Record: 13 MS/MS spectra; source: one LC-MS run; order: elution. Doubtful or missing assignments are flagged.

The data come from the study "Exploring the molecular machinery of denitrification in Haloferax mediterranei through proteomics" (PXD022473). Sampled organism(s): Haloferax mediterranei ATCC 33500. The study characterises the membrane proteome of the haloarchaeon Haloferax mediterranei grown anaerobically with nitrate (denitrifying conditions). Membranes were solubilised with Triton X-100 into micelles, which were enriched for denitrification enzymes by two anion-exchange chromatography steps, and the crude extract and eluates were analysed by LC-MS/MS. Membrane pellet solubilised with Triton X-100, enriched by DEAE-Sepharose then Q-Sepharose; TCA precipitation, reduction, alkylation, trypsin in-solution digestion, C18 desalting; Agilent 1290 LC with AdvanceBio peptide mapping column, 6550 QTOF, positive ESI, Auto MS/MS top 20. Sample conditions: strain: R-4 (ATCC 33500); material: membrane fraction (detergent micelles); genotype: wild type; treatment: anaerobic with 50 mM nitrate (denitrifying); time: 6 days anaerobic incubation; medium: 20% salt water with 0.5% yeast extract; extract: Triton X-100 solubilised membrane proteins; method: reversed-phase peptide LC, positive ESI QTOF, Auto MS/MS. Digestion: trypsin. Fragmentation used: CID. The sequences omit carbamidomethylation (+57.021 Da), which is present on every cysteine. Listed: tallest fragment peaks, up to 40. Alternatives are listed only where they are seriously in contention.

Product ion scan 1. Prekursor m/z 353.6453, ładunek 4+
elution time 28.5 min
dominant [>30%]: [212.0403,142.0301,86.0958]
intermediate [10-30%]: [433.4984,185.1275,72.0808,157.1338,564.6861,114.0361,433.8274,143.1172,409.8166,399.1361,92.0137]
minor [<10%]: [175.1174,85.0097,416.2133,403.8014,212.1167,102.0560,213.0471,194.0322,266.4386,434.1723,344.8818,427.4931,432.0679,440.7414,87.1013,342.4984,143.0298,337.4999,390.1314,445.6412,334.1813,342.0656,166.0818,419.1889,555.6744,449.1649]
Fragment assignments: y_1 +R 175.1174, y_3 +ED 419.1889, y_6^2+ +E(ca)NP 399.1361, y_9^2+ +SDE 564.6861, b_2 +LA 185.1275, y_6-18^2+ 390.1314, y_9-18^2+ 555.6744, a_2 157.1338, Imm-V 72.0808, Imm-L/I 86.0958
Possible sequences:
#1 LAVSDEENPEDR, carrying a calcium ion in place of two protons (+37.947 Da) at an undetermined site: 0.40
#2 other: 0.60

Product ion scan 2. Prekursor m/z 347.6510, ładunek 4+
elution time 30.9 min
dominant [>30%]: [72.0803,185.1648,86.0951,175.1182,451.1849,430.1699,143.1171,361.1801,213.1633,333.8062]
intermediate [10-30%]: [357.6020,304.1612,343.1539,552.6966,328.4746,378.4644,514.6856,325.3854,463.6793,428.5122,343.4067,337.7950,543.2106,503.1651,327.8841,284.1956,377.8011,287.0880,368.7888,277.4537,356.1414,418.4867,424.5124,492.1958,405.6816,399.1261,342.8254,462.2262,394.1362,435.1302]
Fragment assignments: y_1 +R 175.1182, y_2 +E 304.1612, y_3 +G 361.1801, y_4 +T 462.2262, y_8^2+ 503.1651, y_9^2+ +V 552.6966, b_2 +VI 213.1633, b_3 +A 284.1956, a_2 185.1648, p-18^4+ 343.1539, Imm-V 72.0803, Imm-L/I 86.0951, p-18^4+ iso1 343.4067
Possible sequences:
#1 VIAVTCEDTGER, carrying a calcium ion in place of two protons (+37.947 Da) at an undetermined site: 0.90

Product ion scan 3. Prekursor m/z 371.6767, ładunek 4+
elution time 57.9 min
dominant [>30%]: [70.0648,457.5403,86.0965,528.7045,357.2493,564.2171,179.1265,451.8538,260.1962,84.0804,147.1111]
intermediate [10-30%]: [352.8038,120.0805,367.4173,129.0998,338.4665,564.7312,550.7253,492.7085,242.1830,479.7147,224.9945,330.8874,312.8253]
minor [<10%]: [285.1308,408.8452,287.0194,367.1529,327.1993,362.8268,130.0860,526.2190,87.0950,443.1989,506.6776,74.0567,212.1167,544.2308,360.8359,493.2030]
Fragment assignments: y_1 +K 147.1111, y_2 +L 260.1962, y_3 +P 357.2493, y_3^2+ 179.1265, y_11^3+ 457.5403, b_8^2+ 528.7045, b_9^2+ +A 564.2171, y_1-18 129.0998, y_1-17 130.0860, y_2-18 242.1830, p-17^4+ 367.4173, internal-FH 285.1308, Imm-P 70.0648, Imm-K-17 84.0804, Imm-L/I 86.0965, Imm-F 120.0805
Possible sequences:
#1 LFHETQFDAPLK + a calcium ion in place of two protons (+37.947 Da) (site open): 0.40
#2 other: 0.60

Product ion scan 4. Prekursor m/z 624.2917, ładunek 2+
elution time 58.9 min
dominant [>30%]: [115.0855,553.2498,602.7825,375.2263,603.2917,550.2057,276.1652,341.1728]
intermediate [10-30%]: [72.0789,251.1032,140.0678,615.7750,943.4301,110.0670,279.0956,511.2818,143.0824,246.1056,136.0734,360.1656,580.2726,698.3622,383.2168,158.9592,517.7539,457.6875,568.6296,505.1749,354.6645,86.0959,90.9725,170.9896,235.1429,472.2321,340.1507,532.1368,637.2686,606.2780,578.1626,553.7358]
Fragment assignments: none
Possible sequences: unidentified

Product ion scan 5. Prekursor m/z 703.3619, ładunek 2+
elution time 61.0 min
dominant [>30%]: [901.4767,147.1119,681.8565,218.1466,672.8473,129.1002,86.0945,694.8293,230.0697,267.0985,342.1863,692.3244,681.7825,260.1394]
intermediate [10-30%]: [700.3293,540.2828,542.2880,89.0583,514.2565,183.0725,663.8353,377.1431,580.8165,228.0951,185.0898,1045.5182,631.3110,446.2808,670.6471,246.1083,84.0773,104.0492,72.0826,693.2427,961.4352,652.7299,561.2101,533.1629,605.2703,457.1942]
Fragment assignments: y_1 +K 147.1119, y_2 +A 218.1466, y_8 901.4767, y_10^2+ +MK 580.8165, b_2 +(carb)-TT 246.1083, b_3 +M 377.1431, b_8 961.4352, y_1-18 129.1002, y_5-18 542.2880, b_2-18 228.0951, Imm-L/I 86.0945, Imm-M 104.0492
Possible sequences:
#1 (carb)-TTMKPLMDNIAK: 0.85
#2 other: 0.15
Formula: C59H104N16O19S2
Calculated monoisotopic mass: 1404.7105 Da

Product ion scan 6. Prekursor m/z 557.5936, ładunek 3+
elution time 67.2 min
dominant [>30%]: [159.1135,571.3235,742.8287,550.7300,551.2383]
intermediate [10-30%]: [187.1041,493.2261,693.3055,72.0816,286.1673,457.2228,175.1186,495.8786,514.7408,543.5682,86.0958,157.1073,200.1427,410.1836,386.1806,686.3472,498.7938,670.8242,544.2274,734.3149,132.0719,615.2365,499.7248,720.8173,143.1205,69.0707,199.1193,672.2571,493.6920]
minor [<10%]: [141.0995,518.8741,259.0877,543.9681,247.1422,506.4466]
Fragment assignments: y_1 +R 175.1186, y_5 571.3235, y_5^2+ 286.1673, y_6 +D 686.3472, y_12^2+ 693.3055, y_13^2+ +V 742.8287, b_2 +SV 187.1041, y_1-18 157.1073, y_13-17^2+ 734.3149, a_2 159.1135, internal-VF 247.1422, Imm-V 72.0816, Imm-L/I 86.0958
Possible sequences:
#1 SVVFTNLADDPAVER, carrying a calcium ion in place of two protons (+37.947 Da) at an undetermined site: 0.40
#2 other: 0.60

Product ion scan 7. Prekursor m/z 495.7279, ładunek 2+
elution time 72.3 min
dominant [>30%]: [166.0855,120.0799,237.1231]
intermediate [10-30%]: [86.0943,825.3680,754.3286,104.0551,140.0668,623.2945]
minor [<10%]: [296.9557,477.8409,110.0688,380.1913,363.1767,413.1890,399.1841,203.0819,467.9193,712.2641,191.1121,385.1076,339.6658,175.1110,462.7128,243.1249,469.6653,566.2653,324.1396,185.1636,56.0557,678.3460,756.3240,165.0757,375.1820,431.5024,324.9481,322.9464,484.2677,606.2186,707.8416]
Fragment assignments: y_1 +F 166.0855, y_2 +A 237.1231, b_3 +LEH 380.1913, b_4 +W 566.2653, b_5 +G 623.2945, b_6 +M 754.3286, b_7 +A 825.3680, b_7^2+ 413.1890, internal-MA 203.0819, Imm-L/I 86.0943, Imm-M 104.0551, Imm-H 110.0688, Imm-F 120.0799
Possible sequences:
#1 LEHWGMAF: 0.95
Formula: C47H63N11O11S
Calculated monoisotopic mass: 989.4429 Da
Taxon: Haloferax mediterranei

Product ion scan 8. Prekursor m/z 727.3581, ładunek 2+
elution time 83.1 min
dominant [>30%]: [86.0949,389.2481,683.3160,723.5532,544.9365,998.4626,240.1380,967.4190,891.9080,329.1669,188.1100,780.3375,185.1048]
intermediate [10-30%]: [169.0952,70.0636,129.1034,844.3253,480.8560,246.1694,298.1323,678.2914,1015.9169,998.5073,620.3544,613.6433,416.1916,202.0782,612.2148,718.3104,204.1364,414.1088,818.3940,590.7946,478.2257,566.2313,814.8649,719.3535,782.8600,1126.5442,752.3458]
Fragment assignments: none
Possible sequences: no confident match

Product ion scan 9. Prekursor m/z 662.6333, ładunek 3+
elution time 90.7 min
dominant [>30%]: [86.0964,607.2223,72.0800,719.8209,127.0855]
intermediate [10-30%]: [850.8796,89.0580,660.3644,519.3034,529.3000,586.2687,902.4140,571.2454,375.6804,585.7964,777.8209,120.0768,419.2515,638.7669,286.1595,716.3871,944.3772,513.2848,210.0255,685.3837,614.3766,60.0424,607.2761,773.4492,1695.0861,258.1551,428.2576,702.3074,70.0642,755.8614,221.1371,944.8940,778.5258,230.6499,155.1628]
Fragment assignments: y_4^2+ 230.6499, y_6 +AE 660.3644, y_7 +I 773.4492, y_13^2+ 719.8209, y_15^2+ +FD 850.8796, b_2 +VW 286.1595, a_2 258.1551, Imm-P 70.0642, Imm-V 72.0800, Imm-L/I 86.0964
Possible sequences:
#1 VWFDPEAQSDIAEAITR + a calcium ion in place of two protons (+37.947 Da) (site open): 0.40
#2 other: 0.60

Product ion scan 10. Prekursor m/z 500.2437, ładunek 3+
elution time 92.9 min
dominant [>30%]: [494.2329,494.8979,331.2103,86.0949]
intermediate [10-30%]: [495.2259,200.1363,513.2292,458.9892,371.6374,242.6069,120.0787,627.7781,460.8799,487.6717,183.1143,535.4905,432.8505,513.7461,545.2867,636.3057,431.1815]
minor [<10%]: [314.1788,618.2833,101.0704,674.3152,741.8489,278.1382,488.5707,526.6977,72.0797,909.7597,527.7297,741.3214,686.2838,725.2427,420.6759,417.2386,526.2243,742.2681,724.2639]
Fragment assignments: y_3 +VGR 331.2103, y_9^2+ 513.2292, y_11^2+ +FV 636.3057, b_6 742.2681, y_3-17 314.1788, y_11-17^2+ 627.7781, b_6-18 724.2639, b_6-17 725.2427, a_1 101.0704, a_2 200.1363, p-18^3+ 494.2329, Imm-V 72.0797, Imm-L/I 86.0949, Imm-F 120.0787
Possible sequences:
#1 QVFVDDVLDVVGR with a calcium ion in place of two protons (+37.947 Da); the site is not settled: 0.25
#2 other: 0.75

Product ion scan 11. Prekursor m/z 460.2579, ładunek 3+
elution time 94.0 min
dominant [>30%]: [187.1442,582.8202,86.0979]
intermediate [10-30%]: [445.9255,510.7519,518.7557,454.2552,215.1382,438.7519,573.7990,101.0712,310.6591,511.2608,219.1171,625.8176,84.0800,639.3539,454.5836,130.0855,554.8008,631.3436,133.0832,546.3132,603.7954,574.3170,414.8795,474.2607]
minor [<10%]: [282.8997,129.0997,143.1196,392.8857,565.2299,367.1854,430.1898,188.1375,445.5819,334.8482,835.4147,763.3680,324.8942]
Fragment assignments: none
Possible sequences: no confident match

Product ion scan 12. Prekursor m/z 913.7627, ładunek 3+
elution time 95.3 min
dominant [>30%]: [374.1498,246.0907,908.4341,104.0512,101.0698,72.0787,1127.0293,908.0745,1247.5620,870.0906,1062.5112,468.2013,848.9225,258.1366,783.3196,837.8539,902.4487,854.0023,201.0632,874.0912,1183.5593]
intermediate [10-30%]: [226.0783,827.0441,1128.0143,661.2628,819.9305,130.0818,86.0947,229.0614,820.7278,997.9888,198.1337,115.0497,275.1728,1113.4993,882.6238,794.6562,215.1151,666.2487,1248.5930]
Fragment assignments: y_2 +QK 275.1728, y_18^2+ 997.9888, y_19^2+ +E 1062.5112, y_20^2+ +E 1127.0293, y_23^3+ +NQI 870.0906, b_2 +MN 246.0907, b_3 +Q 374.1498, b_2-17 229.0614, Imm-L/I 86.0947, Imm-Q 101.0698, Imm-M 104.0512
Possible sequences:
#1 MNQIEELDAQIAGLQETQDSLVQK and a calcium ion in place of two protons (+37.947 Da), position not fixed by the fragments: 0.35
#2 other: 0.65

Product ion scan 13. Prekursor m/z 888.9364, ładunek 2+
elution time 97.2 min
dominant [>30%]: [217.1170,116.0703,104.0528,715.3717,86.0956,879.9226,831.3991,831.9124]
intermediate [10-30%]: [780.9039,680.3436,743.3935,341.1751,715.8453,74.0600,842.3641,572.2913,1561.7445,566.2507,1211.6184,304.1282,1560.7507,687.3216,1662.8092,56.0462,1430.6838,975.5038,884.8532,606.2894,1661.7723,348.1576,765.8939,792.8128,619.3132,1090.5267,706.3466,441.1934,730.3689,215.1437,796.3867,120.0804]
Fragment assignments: y_1 +P 116.0703, y_2 +T 217.1170, y_3 +M 348.1576, y_14^2+ 780.9039, b_5 572.2913, b_6 +D 687.3216, b_11 1211.6184, b_13^2+ +FA 715.3717, b_14 +M 1560.7507, b_15^2+ +T 831.3991, y_9-18 975.5038, b_4-18 441.1934, b_13-18^2+ 706.3466, p-18^2+ 879.9226, Imm-T 74.0600, Imm-L/I 86.0956, Imm-M 104.0528, Imm-F 120.0804, b_14 iso1 1561.7445
Possible sequences:
#1 ESELLDPDKLAFAMTP: 0.75
#2 other: 0.25